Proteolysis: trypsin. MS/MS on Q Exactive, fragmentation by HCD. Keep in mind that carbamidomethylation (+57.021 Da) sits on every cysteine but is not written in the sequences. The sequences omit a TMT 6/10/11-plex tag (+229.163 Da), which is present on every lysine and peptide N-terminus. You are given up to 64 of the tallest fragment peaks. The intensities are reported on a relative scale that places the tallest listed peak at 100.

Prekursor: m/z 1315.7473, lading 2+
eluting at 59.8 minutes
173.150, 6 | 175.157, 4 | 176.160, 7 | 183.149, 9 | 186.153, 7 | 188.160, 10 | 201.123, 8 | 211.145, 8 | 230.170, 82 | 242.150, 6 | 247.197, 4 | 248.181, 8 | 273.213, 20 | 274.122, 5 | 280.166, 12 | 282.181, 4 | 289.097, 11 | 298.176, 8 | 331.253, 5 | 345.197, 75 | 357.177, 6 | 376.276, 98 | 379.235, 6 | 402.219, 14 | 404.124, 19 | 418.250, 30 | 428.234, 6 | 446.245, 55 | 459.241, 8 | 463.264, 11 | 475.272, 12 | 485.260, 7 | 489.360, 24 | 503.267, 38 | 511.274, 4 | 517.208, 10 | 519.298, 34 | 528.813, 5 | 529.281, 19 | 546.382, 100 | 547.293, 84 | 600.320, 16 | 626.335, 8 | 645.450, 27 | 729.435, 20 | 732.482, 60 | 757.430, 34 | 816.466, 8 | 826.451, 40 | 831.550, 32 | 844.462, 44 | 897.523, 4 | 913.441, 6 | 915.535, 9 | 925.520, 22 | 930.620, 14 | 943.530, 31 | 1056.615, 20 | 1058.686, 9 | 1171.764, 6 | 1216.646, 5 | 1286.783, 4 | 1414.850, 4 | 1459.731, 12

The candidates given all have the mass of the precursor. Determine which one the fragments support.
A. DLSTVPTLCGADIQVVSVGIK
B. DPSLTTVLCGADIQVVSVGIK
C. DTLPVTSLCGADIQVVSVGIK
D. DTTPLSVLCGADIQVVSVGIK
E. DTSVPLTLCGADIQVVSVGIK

D, that is, DTTPLSVLCGADIQVVSVGIK. Matches among the b and y ions: 16 for A, 18 for B, 17 for C, 20 for D and 17 for E.

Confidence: secure, 99%
Interpreted peaks: 546.382 = y_3, 376.276 = y_1, 547.293 = b_3, 230.170 = whole tag, 345.197 = b_1, 732.482 = y_5, 446.245 = b_2, 844.462 = b_6, 826.451 = b_6-H2O, 519.298 = a_3, 757.430 = b_5, 831.550 = y_6, 943.530 = b_7, 418.250 = a_2, 645.450 = y_4, 489.360 = y_2, 925.520 = b_7-H2O, 1056.615 = b_8, 729.435 = a_5, 529.281 = b_3-H2O, 404.124 = internal CGAD, 930.620 = y_7, 280.166 = internal PLS-H2O, 1459.731 = b_12, 289.097 = internal CGA, 183.149 = internal PL-CO, 915.535 = a_7, 1058.686 = y_8, 298.176 = internal PLS, 201.123 = internal LS, 816.466 = a_6, 211.145 = internal PL, 626.335 = b_4-H2O, 357.177 = internal DIQ, 1171.764 = y_9, 428.234 = b_2-H2O, 242.150 = internal IQ, 1216.646 = b_9, 274.122 = internal LC, 1286.783 = y_10, 1414.850 = y_12